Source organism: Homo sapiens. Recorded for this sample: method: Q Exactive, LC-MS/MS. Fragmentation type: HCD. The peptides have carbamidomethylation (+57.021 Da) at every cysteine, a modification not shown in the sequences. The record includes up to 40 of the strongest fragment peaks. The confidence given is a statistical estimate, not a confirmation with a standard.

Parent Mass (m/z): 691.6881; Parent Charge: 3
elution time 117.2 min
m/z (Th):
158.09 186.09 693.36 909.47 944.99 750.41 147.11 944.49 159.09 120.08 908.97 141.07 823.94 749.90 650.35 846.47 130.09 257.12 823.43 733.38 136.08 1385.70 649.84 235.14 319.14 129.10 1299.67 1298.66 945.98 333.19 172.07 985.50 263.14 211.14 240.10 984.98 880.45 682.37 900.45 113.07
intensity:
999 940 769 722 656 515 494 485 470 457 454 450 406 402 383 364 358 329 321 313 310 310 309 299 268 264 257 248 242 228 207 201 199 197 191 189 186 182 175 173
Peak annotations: 147.11: y1 +K | 333.19: y2 +W | 1298.66: y11 | 649.84: y11²⁺ | 1385.70: y12 +S | 693.36: y12²⁺ | 749.90: y13²⁺ +I | 823.43: y14²⁺ +F | 880.45: y15²⁺ +N | 908.97: y16²⁺ +G | 944.49: y17²⁺ +A | 186.09: b2 +NA | 257.12: b3 +A | 129.10: y1-H2O | 130.09: y1-NH3 | 900.45: y16-NH3²⁺ | 240.10: b3-NH3 | 158.09: a2 | 172.07: int GN | 319.14: int GNF | 120.08: F immonium | 159.09: W immonium | 650.35: y11²⁺+i | 750.41: y13²⁺+i | 823.94: y14²⁺+i | 909.47: y16²⁺+i | 944.99: y17²⁺+i | 1299.67: y11+i
Putative peptide: NAAGNFISPTERLSPNAWK
Probability: 99%
Modified residues: none; Elemental formula: C92H141N27O28; Intensity explained: 79%; Backbone bonds with an ion: 9 of 18; Protein match: 2,4-dienoyl-CoA reductase [(3E)-enoyl-CoA-producing], mitochondrial (DECR1, Q16698); Location: 144-162; Taxon: Homo sapiens; Stretches of unproven order: N1-A2, P9-A17